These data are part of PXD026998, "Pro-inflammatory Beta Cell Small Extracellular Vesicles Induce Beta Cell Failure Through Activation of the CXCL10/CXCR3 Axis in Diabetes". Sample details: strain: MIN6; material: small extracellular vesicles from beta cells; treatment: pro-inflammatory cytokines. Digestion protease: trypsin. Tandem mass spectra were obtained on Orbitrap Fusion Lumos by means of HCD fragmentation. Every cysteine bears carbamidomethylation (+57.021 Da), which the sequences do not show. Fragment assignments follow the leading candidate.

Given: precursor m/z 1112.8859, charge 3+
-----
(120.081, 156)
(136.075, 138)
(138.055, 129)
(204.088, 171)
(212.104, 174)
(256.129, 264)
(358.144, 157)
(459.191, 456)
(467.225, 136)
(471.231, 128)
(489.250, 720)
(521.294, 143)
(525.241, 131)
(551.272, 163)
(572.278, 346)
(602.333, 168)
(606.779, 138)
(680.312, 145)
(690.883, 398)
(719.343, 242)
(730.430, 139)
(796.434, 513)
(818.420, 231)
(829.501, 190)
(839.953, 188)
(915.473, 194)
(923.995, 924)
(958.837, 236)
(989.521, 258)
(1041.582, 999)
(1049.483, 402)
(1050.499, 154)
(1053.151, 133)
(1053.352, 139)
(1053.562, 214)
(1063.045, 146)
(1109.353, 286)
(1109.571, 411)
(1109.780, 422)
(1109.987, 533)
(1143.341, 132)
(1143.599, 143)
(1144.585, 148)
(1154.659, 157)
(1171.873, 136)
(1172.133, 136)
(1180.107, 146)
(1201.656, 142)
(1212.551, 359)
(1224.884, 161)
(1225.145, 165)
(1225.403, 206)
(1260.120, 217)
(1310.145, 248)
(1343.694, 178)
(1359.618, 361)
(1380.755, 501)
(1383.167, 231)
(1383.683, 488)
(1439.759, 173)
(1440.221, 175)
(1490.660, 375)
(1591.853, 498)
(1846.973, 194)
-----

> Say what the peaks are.
F immonium = 120.081; Y immonium = 136.075; internal PN = 212.104; internal PAS = 256.129; internal PME = 358.144; b4 = 459.191; internal PASPN = 467.225; internal PMEI = 471.231; y4 = 489.250; y9(2+) = 521.294; b5 = 572.278; y5 = 602.333; y12(2+) = 690.883; b6 = 719.343; y6 = 730.430; y14(2+) = 796.434; b7 = 818.420; y7 = 829.501; y15(2+) = 839.953; y17-NH3(2+) = 915.473; y17(2+) = 923.995; y18(2+) = 989.521; y9 = 1041.582; b9 = 1049.483; y19(2+) = 1063.045; y20(2+) = 1144.585; y10 = 1154.659; y21(2+) = 1180.107; b10 = 1212.551; y22(2+) = 1260.120; b11 = 1359.618; y12 = 1380.755; y24(2+) = 1383.167; b12 = 1490.660; y14 = 1591.853; y17 = 1846.973

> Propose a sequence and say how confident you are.
TPMEIFVCAYFMPASPNPELPDVKLPMNK (prob. 90%); alternatively PTMEIFVCAYFMPASPNPELPDVKLPMNK (prob. 5%)
The peaks leave doubt about the order of one residue pair.

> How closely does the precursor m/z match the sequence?
The calculated m/z equals 1112.8774; accordingly, the error equals +7.7 ppm.

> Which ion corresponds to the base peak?
The peak at m/z 1041.582 is y9: the last 9 residues (PDVKLPMNK), charge 1+.